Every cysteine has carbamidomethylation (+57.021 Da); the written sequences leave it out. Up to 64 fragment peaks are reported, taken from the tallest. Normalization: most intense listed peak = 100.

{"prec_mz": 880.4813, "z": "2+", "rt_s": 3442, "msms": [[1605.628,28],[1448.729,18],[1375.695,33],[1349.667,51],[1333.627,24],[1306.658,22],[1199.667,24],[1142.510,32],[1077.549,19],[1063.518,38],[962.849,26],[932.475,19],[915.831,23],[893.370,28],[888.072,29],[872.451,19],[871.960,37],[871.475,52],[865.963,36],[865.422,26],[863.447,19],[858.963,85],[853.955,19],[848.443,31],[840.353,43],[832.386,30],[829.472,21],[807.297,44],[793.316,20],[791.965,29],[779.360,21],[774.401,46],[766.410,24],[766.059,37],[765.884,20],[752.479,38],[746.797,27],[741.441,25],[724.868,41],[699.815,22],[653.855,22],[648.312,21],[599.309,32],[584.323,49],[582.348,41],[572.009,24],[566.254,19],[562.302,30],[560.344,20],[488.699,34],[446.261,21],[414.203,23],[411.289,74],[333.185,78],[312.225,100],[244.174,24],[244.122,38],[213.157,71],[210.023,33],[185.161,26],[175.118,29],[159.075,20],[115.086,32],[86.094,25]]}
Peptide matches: {"IVVVDK[Carbamyl]NTSLSDLSAR": "35%", "another sequence or form": "65%"}
Fragment annotation: 86.094 immonium L/I, 175.118 y(1), 185.161 a(2), 213.157 b(2), 312.225 b(3), 333.185 y(3), 411.289 b(4), 724.868 y(13)^2, 765.884 y(14)-NH3^2, 774.401 y(14)^2, 848.443 y(8), 871.475 precursor-H2O^2, 871.960 precursor-NH3^2, 932.475 y(9)-NH3, 1063.518 y(10), 1199.667 b(11), 1349.667 y(12), 1448.729 y(13)

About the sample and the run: Biological source: Morus alba. Lyophilized cells washed, phenol protein extraction, methanol/ammonium acetate precipitation, trypsin digestion, C18 cleanup; Agilent 1290 UHPLC with AdvanceBio Peptide mapping column, 3-40% ACN gradient, 6550 iFunnel Q-TOF, Auto MS/MS top 20, label-free. The peptides come from proteins digested with trypsin. These are CID spectra acquired on 6550 iFunnel Q-TOF LC/MS.